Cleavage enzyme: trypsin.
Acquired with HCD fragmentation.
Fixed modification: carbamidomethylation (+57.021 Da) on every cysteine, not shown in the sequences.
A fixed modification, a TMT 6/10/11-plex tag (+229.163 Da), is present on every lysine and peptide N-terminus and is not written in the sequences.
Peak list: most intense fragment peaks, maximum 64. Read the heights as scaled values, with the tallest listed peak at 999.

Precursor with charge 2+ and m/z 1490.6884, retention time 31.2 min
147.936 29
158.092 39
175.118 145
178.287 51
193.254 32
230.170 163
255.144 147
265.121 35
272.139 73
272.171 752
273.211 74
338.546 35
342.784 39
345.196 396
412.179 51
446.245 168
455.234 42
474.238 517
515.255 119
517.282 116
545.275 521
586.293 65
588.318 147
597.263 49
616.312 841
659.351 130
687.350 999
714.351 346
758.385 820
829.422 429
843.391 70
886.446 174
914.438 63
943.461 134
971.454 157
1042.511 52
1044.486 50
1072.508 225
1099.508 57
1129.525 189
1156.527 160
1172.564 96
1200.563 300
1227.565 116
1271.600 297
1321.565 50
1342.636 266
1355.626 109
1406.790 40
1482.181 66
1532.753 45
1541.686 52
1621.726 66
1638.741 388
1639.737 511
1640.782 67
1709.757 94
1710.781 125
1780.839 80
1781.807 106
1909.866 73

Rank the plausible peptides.
  DEAAAAAGGEGAAAPGEQAGGAGAEGAAGGEPR: 99%

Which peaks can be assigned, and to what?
{"y1": 175.118, "y2": 272.171, "y5": 515.255, "y6": 586.293, "y8": 714.351, "y9": 843.391, "y10": 914.438, "y11": 971.454, "y13": 1099.508, "y14": 1156.527, "y15": 1227.565, "y16": 1355.626, "y18": 1541.686, "y19": 1638.741, "b1": 345.196, "b2": 474.238, "b3": 545.275, "b4": 616.312, "b5": 687.350, "b6": 758.385, "b7": 829.422, "b8": 886.446, "b9": 943.461, "b10": 1072.508, "b11": 1129.525, "b12": 1200.563, "b13": 1271.600, "b14": 1342.636, "y1-NH3": 158.092, "y2-NH3": 255.144, "y19-NH3": 1621.726, "a2": 446.245, "a3": 517.282, "a4": 588.318, "a5": 659.351, "a12": 1172.564, "prec-NH3++": 1482.181, "int(PGEQ)": 412.179, "intact tag": 230.170, "y19 isotope": 1639.737}

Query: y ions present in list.
y1, y2, y5, y6, y8, y9, y10, y11, y13, y14, y15, y16, y18 and y19.

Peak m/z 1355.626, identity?
You are looking at y16 at m/z 1355.626, which corresponds to the last 16 residues (QAGGAGAEGAAGGEPR), charge 1+.